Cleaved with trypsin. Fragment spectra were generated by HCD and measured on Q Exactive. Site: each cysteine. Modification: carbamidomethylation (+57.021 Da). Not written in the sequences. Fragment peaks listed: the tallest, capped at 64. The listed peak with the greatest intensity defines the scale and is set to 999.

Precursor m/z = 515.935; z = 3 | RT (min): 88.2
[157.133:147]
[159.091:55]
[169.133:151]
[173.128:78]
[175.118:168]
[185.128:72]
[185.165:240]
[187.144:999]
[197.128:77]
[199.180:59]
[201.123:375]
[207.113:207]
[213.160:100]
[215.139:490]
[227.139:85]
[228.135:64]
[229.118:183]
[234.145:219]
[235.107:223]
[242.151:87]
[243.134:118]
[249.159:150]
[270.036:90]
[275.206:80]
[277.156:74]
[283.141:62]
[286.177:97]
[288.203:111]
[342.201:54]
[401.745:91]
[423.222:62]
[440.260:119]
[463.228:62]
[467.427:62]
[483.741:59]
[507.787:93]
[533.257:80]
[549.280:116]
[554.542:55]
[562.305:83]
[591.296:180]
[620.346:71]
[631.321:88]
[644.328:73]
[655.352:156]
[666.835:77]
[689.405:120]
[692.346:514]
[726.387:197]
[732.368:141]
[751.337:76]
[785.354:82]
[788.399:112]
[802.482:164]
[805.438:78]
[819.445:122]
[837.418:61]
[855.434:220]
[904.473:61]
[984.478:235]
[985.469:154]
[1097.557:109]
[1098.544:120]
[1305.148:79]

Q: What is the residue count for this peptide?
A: Length: 14 residues.

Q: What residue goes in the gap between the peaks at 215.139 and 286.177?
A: The gap equals 71.038 and corresponds to alanine (A), which has a residue mass of 71.037.

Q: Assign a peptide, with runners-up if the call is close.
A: TLAYLEEAGNHLSK
Est. probability: 99%
Next best: none close

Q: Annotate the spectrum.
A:
- 234.15: y2
- 655.35: y6
- 726.39: y7
- 855.43: y8
- 984.48: y9
- 1097.56: y10
- 549.28: y10++
- 215.14: b2
- 286.18: b3
- 837.42: y8-H2O
- 483.74: y9-H2O++
- 197.13: b2-H2O
- 187.14: a2

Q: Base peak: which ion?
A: m/z 187.144 is a2: the first 2 residues (TL), charge 1+, minus CO.

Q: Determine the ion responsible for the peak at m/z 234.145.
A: The peak at m/z 234.145 comes from y2, that is, the last 2 residues (SK), charge 1+.

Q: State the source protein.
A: Ribonuclease R (rnr, O67834), residues 576 to 589.

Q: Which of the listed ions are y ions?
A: y2, y6, y7, y8, y9 and y10.